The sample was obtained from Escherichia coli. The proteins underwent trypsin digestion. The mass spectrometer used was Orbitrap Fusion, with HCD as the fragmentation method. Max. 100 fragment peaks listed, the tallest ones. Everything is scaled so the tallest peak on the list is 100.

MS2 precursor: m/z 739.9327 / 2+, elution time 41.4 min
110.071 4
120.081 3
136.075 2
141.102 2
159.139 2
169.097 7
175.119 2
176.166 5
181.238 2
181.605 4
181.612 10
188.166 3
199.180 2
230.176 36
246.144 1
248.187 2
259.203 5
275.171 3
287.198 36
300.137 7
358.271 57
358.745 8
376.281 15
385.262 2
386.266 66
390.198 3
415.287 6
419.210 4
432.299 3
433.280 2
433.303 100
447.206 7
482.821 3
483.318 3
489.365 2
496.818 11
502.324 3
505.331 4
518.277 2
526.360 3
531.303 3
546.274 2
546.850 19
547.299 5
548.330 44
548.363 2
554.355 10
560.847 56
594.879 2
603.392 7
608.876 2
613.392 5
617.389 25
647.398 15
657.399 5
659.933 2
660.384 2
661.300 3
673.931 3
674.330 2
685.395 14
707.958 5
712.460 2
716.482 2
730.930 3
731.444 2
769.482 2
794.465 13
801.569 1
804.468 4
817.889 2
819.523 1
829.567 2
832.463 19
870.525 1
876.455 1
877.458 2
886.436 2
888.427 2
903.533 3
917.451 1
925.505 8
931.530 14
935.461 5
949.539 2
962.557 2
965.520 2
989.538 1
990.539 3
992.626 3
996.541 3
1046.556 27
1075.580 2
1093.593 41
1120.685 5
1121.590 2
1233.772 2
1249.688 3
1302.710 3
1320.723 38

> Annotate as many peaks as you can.
120.081 -> immonium F, 141.102 -> int(PA-CO), 169.097 -> int(PA), 259.203 -> a1+, 287.198 -> b1+, 300.137 -> int(PAM), 358.271 -> a2+, 376.281 -> y1+, 386.266 -> b2+, 415.287 -> y2-H2O+, 433.303 -> y2+, 447.206 -> int(PAMF), 483.318 -> b3+, 526.360 -> a4+, 531.303 -> y3-NH3+, 546.274 -> int(PAMFV), 547.299 -> y8++, 548.330 -> y3+, 554.355 -> b4+, 647.398 -> y4+, 657.399 -> a5+, 685.395 -> b5+, 730.930 -> precursor-H2O++, 794.465 -> y5+, 804.468 -> a6+, 832.463 -> b6+, 903.533 -> a7+, 925.505 -> y6+, 931.530 -> b7+, 996.541 -> y7+, 1046.556 -> b8+, 1093.593 -> y8+

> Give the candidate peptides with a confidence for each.
(+229.16)-GVPAMFVN(+0.98)GK(+229.16), probability 99%

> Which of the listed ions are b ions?
b1, b2, b3, b4, b5, b6, b7 and b8.

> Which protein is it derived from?
Thiol:disulfide interchange protein DsbA (dsbA, P0AEG5), residues 168 to 177.

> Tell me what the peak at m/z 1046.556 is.
m/z 1046.556 is b8+: the first 8 residues (GVPAMFVN), charge 1+.

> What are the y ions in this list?
y1, y2, y3, y4, y5, y6, y7 and y8.